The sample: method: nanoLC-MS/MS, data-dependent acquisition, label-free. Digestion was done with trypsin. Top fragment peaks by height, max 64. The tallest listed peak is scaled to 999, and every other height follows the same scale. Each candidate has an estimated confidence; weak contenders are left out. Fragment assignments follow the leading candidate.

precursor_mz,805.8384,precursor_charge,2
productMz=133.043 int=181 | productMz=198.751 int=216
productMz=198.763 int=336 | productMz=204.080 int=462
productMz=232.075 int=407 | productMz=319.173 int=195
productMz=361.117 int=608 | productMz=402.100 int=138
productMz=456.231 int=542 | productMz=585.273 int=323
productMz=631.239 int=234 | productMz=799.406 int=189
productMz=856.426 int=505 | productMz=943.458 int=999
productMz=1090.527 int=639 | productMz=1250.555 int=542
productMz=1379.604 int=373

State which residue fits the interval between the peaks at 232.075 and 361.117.
They sit 129.042 apart, and that matches glutamate (E) (residue mass 129.043).

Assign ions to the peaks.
[(319.173, "y3"), (456.231, "y4"), (585.273, "y5"), (799.406, "y7"), (856.426, "y8"), (943.458, "y9"), (1090.527, "y10"), (1250.555, "y11"), (1379.604, "y12"), (232.075, "b2"), (361.117, "b3"), (133.043, "a1"), (204.080, "a2")]

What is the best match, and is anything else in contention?
C[+57.0215]AEC[+57.0215]FSGTIEHGSR, probability 0.99

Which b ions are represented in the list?
b2 and b3.

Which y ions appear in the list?
y3, y4, y5, y7, y8, y9, y10, y11 and y12.